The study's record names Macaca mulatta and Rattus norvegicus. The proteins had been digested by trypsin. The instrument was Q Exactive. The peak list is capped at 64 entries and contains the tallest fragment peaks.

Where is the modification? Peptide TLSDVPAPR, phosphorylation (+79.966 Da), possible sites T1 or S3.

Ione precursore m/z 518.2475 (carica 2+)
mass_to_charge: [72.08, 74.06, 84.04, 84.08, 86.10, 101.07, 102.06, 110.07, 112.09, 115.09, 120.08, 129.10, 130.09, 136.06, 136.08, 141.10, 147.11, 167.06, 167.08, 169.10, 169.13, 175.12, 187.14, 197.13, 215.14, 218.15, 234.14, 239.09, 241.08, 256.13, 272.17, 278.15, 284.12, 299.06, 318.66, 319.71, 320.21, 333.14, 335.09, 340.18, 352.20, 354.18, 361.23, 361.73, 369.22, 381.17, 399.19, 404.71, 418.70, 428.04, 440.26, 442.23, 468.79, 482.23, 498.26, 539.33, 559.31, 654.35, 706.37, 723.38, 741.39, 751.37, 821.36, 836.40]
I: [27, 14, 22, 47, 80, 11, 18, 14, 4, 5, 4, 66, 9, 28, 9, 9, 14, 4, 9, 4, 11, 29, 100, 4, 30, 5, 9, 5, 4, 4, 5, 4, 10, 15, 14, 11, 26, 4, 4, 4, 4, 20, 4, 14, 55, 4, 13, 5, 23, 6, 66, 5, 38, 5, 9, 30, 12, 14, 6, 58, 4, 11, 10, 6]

b2 at 215.14 and y7 at 821.36 will fit S3 but will not fit T1. The residue carrying it is S3: TLS[Phospho]DVPAPR.

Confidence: very likely, 95%
Close rivals: TLS[Phospho]DVAPPR [long shot, 5%]
Fragment matches (best match): y1 +R 175.12, y2 +P 272.17, y4 +PA 440.26, y5 +V 539.33, y6 +D 654.35, y7 +S[Phospho] 821.36, b2 +TL 215.14, y7-H3PO4 723.38, b2-H2O 197.13, b4-H3PO4 399.19, b5-H3PO4 498.26, a1 74.06, a2 187.14, internal PA-CO 141.10, internal PA 169.10, imm V 72.08, imm L/I 86.10, imm R-NH3 112.09